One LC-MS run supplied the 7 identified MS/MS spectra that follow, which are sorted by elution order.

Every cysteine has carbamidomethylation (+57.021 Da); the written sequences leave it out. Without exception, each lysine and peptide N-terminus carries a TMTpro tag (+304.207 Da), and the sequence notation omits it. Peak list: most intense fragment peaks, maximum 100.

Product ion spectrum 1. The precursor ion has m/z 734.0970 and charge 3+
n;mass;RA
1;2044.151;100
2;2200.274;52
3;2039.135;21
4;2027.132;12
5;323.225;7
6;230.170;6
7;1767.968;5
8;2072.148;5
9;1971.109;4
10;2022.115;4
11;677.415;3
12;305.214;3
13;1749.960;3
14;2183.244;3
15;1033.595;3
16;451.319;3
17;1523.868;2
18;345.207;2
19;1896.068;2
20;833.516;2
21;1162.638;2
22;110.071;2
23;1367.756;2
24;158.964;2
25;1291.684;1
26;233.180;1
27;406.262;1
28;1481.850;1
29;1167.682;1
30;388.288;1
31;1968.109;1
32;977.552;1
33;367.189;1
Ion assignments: 451.319 -> y1 +K | 677.415 -> y3 +PE | 833.516 -> y4 +R | 1033.595 -> y6 +AE | 1162.638 -> y7 +E | 1291.684 -> y8 +E | 406.262 -> b1 +T | 1167.682 -> b5 | 1367.756 -> b7 +AE | 1523.868 -> b8 +R | 1749.960 -> b10 +PE | 2200.274 -> prec | 305.214 -> intact tag
Rank 1: TAKEEAERPEK
Probability correct: 90%
Error: +0.5 ppm
Backbone bonds with an ion: 7 of 10
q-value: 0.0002
Organism: Rattus norvegicus
Measured neutral mass: 2199.269 Da
Stretches of unproven order: A2-K3, A6-E7, P9-E10

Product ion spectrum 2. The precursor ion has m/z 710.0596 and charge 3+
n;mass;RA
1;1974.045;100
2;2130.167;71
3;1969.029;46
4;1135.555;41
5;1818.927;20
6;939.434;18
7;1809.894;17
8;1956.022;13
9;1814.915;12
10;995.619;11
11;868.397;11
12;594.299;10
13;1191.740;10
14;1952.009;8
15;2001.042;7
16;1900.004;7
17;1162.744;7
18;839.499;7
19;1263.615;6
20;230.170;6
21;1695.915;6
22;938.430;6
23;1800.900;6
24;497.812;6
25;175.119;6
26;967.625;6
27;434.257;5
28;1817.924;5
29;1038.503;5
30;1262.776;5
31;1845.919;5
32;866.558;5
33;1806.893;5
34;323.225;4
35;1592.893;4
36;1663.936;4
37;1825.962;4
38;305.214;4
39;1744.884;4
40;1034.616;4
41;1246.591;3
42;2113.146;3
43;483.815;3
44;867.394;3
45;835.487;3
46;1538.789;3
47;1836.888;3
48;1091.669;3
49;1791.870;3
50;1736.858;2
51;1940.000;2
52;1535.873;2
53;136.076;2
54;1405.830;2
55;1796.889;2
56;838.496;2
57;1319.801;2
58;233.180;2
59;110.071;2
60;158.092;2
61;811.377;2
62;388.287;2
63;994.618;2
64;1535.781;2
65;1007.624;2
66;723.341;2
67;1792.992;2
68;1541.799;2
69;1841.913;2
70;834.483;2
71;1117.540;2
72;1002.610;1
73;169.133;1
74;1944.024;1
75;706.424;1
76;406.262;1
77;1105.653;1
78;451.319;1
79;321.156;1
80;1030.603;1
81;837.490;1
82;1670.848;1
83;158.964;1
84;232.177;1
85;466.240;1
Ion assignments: 175.119 -> y1 +R | 466.240 -> y3 +QY | 594.299 -> y5 +GA | 723.341 -> y6 +E | 867.394 -> y8 +GS | 938.430 -> y9 +A | 434.257 -> b1 +E | 866.558 -> b2 +K | 994.618 -> b3 +Q | 497.812 -> b3²⁺ | 1091.669 -> b4 +P | 1405.830 -> b8 | 158.092 -> y1-NH3 | 321.156 -> y2-NH3 | 406.262 -> a1 | 136.076 -> Y immonium | 305.214 -> intact tag
Rank 1: EKQPVAGSEGAQYR
Probability correct: 90%
Error: +0.0 ppm
Backbone bonds with an ion: 10 of 13
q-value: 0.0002
Measured neutral mass: 2127.157 Da
Stretches of unproven order: G7-S8, G10-A11, Q12-Y13

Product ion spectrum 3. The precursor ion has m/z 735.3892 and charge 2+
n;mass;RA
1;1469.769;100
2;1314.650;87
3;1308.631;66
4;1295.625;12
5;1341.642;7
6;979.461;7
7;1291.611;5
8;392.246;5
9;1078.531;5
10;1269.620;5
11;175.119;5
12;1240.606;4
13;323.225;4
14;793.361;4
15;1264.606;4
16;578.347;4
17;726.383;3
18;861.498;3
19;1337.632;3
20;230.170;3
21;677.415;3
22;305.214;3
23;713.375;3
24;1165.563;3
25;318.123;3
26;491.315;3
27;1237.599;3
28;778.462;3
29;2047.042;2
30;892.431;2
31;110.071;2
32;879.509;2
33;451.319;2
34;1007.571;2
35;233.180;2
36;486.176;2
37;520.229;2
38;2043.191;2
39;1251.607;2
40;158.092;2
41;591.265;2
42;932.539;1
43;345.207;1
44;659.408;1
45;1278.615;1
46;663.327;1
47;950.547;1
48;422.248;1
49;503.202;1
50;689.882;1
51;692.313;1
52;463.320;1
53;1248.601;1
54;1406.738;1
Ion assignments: 175.119 -> y1 +R | 520.229 -> y4 +GQC | 591.265 -> y5 +A | 692.313 -> y6 +T | 793.361 -> y7 +T | 892.431 -> y8 +V | 979.461 -> y9 +S | 1078.531 -> y10 +V | 392.246 -> b1 +S | 491.315 -> b2 +V | 578.347 -> b3 +S | 677.415 -> b4 +V | 778.462 -> b5 +T | 879.509 -> b6 +T | 950.547 -> b7 +A | 1007.571 -> b8 +G | 158.092 -> y1-NH3 | 318.123 -> y2-NH3 | 503.202 -> y4-NH3 | 659.408 -> b4-H2O | 861.498 -> b6-H2O | 932.539 -> b7-H2O | 463.320 -> a2 | 726.383 -> prec-H2O²⁺ | 1469.769 -> prec | 305.214 -> intact tag
Rank 1: SVSVTTAGQCR
Probability correct: 99%
Error: +0.7 ppm
Backbone bonds with an ion: 9 of 10
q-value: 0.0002
Organism: Rattus norvegicus
Measured neutral mass: 1468.764 Da
Stretches of unproven order: Q9-C10

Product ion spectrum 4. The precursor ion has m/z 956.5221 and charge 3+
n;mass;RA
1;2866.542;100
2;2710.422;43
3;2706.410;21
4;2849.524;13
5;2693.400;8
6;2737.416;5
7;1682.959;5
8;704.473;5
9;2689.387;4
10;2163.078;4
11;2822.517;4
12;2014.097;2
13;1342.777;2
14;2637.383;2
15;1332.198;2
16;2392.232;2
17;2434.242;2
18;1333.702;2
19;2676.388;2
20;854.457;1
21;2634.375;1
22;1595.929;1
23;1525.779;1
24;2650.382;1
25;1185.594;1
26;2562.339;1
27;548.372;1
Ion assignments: 548.372 -> y2 +PK | 704.473 -> y3 +R | 1342.777 -> y10 | 1595.929 -> y12 +PR | 1682.959 -> y13 +S | 2014.097 -> y16 +TTE | 854.457 -> b5 | 1185.594 -> b8 +TTE | 1525.779 -> b11 +SPR
Rank 1: GLSYETTESPRPVGQAADRPK
Probability correct: 90%
Error: +0.4 ppm
Backbone bonds with an ion: 6 of 20
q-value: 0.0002
Organism: Rattus norvegicus
Measured neutral mass: 2866.544 Da
Stretches of unproven order: G1-E5, T6-E8, P10-R11, P12-D18, P20-K21

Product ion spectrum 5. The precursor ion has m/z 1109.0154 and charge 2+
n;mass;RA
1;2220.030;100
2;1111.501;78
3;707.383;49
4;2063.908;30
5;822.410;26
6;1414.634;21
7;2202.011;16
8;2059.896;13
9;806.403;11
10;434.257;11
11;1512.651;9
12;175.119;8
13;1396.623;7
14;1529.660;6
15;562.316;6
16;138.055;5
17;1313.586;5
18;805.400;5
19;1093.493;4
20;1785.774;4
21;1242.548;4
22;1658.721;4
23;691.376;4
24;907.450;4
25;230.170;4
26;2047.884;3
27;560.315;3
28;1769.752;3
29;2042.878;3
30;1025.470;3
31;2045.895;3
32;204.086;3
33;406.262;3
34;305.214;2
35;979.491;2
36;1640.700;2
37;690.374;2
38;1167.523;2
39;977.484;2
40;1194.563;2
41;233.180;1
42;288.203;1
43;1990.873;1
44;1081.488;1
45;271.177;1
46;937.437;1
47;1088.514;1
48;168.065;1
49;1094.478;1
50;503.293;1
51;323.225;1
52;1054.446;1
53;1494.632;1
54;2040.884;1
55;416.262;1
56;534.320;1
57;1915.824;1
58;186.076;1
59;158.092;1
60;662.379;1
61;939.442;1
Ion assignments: 175.119 -> y1 +R | 288.203 -> y2 +L | 416.262 -> y3 +Q | 503.293 -> y4 +S | 560.315 -> y5 +G | 707.383 -> y6 +F | 822.410 -> y7 +D | 937.437 -> y8 +D | 1111.501 -> y10 +SS | 434.257 -> b1 +E | 562.316 -> b2 +Q | 690.374 -> b3 +Q | 805.400 -> b4 +D | 977.484 -> b6 +TA | 158.092 -> y1-NH3 | 271.177 -> y2-NH3 | 1093.493 -> y10-H2O | 1094.478 -> y10-NH3 | 1088.514 -> b7-H2O | 1640.700 -> b12-NH3 | 406.262 -> a1 | 534.320 -> a2 | 662.379 -> a3 | 305.214 -> intact tag
Rank 1: EQQDTAESSDDFGSQLR
Probability correct: 99%
Error: +0.4 ppm
Backbone bonds with an ion: 14 of 16
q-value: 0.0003
Organism: Rattus norvegicus
Measured neutral mass: 2216.016 Da
Stretches of unproven order: T5-A6

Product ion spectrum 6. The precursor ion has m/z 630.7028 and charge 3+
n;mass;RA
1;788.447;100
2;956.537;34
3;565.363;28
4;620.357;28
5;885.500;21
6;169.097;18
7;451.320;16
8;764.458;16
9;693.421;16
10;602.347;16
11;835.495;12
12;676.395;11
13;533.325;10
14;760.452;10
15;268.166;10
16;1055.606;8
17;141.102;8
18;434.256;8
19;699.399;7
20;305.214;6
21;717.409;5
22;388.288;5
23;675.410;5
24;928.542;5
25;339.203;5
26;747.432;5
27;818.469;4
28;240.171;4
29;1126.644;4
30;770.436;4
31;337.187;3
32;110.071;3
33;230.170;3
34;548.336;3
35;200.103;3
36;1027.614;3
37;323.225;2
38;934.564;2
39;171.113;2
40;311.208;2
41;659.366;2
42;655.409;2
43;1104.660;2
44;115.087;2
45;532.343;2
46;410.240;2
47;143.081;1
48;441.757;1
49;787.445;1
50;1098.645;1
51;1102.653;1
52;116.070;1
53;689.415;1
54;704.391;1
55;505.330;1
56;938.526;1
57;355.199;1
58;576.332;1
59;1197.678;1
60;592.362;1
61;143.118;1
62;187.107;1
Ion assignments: 451.320 -> y1 +K | 565.363 -> y2 +N | 693.421 -> y3 +Q | 764.458 -> y4 +A | 835.495 -> y5 +A | 934.564 -> y6 +V | 1102.653 -> y8 +PA | 434.256 -> b1 +E | 533.325 -> b2 +V | 620.357 -> b3 +S | 717.409 -> b4 +P | 788.447 -> b5 +A | 885.500 -> b6 +P | 956.537 -> b7 +A | 1055.606 -> b8 +V | 1126.644 -> b9 +A | 1197.678 -> b10 +A | 548.336 -> y2-NH3 | 675.410 -> y3-H2O | 676.395 -> y3-NH3 | 747.432 -> y4-NH3 | 818.469 -> y5-NH3 | 602.347 -> b3-H2O | 699.399 -> b4-H2O | 770.436 -> b5-H2O | 938.526 -> b7-H2O | 505.330 -> a2 | 592.362 -> a3 | 689.415 -> a4 | 760.452 -> a5 | 928.542 -> a7 | 1027.614 -> a8 | 1098.645 -> a9 | 115.087 -> int. AA-CO | 141.102 -> int. PA-CO | 143.081 -> int. AA | 143.118 -> int. AV-CO | 169.097 -> int. PA | 171.113 -> int. AV | 187.107 -> int. VS | 200.103 -> int. AQ | 268.166 -> int. PAV | 337.187 -> int. PAPA | 339.203 -> int. APAV | 355.199 -> int. VSPA | 410.240 -> int. PAVAA | 305.214 -> intact tag
Rank 1: EVSPAPAVAAQNK
Probability correct: 99%
Error: -0.1 ppm
Backbone bonds with an ion: 12 of 12
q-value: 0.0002
Organism: Rattus norvegicus
Measured neutral mass: 1889.087 Da
Stretches of unproven order: none

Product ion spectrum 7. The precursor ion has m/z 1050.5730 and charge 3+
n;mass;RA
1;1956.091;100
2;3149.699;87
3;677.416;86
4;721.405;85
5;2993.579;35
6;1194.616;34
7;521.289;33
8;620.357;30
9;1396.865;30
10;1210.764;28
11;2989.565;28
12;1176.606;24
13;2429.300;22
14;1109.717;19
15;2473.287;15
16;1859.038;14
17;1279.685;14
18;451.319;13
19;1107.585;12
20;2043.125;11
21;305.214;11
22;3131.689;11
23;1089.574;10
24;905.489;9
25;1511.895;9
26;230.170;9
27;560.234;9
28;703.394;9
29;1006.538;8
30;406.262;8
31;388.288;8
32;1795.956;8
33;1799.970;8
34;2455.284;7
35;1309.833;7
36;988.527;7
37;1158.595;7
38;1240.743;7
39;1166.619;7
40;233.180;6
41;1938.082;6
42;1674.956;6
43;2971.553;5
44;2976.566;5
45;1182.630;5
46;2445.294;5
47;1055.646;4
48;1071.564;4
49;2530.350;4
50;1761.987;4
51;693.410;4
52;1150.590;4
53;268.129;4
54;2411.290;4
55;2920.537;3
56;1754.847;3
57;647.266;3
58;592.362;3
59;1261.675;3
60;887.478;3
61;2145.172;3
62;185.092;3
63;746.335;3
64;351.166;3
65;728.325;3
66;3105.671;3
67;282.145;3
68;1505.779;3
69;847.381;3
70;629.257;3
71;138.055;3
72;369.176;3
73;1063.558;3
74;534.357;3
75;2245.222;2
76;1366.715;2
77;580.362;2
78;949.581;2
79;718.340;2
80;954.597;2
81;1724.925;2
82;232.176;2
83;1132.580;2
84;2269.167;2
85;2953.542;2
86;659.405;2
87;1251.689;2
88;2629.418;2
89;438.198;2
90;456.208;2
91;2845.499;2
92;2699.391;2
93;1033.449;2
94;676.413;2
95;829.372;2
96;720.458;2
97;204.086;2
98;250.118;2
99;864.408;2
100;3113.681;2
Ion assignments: 451.319 -> y1 +K | 580.362 -> y2 +E | 677.416 -> y3 +P | 1109.717 -> y4 +K | 1210.764 -> y5 +T | 1309.833 -> y6 +V | 1396.865 -> y7 +S | 1511.895 -> y8 +D | 1674.956 -> y9 +Y | 1761.987 -> y10 +S | 1859.038 -> y11 +P | 1956.091 -> y12 +P | 2043.125 -> y13 +S | 2245.222 -> y15 +TT | 1166.619 -> y16²⁺ +S | 2429.300 -> y17 +P | 2530.350 -> y18 +T | 2629.418 -> y19 +V | 406.262 -> b1 +T | 521.289 -> b2 +D | 620.357 -> b3 +V | 721.405 -> b4 +T | 905.489 -> b6 +PS | 1006.538 -> b7 +T | 1107.585 -> b8 +T | 1194.616 -> b9 +S | 2473.287 -> b18 | 2699.391 -> b20 +PE | 659.405 -> y3-H2O | 1938.082 -> y12-H2O | 2411.290 -> y17-H2O | 703.394 -> b4-H2O | 887.478 -> b6-H2O | 988.527 -> b7-H2O | 1089.574 -> b8-H2O | 1176.606 -> b9-H2O | 2455.284 -> b18-H2O | 592.362 -> a3 | 693.410 -> a4 | 2445.294 -> a18 | 3149.699 -> prec | 185.092 -> int. PS | 282.145 -> int. SPP | 369.176 -> int. SPPS | 534.357 -> int. TK | 560.234 -> int. PPSYD | 647.266 -> int. PPSYDS | 720.458 -> int. SVTK | 305.214 -> intact tag
Rank 1: TDVTPSTTSPPSYDSVTKPEK
Probability correct: 99%
Error: +0.3 ppm
Backbone bonds with an ion: 20 of 20
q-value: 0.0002
Organism: Rattus norvegicus
Measured neutral mass: 3148.697 Da
Stretches of unproven order: none

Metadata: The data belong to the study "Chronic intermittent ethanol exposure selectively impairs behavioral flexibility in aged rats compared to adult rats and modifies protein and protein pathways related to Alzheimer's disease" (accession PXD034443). Sample: Rattus norvegicus. Conditions of this sample: material: hippocampus; time: young adult (8 weeks old at start); tmt mix: ethanol gavage and water gavage rats; fraction: 24. The protease here was trypsin. Spectra were acquired on Q Exactive HF.